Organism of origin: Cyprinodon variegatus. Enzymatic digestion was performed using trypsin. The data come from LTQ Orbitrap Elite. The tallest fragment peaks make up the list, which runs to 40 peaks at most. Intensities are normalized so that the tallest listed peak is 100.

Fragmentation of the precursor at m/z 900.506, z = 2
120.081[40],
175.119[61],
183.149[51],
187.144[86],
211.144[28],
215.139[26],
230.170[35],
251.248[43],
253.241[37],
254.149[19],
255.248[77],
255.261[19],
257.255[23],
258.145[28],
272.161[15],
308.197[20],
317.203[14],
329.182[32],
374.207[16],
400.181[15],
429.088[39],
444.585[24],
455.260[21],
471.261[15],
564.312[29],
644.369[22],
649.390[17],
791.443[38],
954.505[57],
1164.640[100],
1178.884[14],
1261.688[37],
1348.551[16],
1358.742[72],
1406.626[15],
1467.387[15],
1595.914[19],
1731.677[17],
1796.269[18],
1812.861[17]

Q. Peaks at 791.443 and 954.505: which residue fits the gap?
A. For a gap of 163.062, the match is tyrosine (Y), with residue mass 163.063.

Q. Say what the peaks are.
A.
y10 1164.640
a2 187.144
y12 1358.742
y1 175.119
y8 954.505
int(IP-28) 183.149
F immonium 120.081
y7 791.443
y11 1261.688
b4 329.182
int(IP) 211.144
b2 215.139
y6 644.369
int(IPP) 308.197
b3-18 254.149
int(PIY) 374.207
int(PPIY) 471.261
b3 272.161

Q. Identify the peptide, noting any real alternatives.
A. TLGGIPPPIYFGALIDR, probability 0.99

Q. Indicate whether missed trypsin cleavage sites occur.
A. Count: 0.

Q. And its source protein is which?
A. Solute carrier organic anion transporter family member (A0A3Q2DKZ7), residues 577 to 593.

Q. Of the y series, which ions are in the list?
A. y1, y6, y7, y8, y10, y11 and y12.

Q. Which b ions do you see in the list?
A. b2, b3 and b4.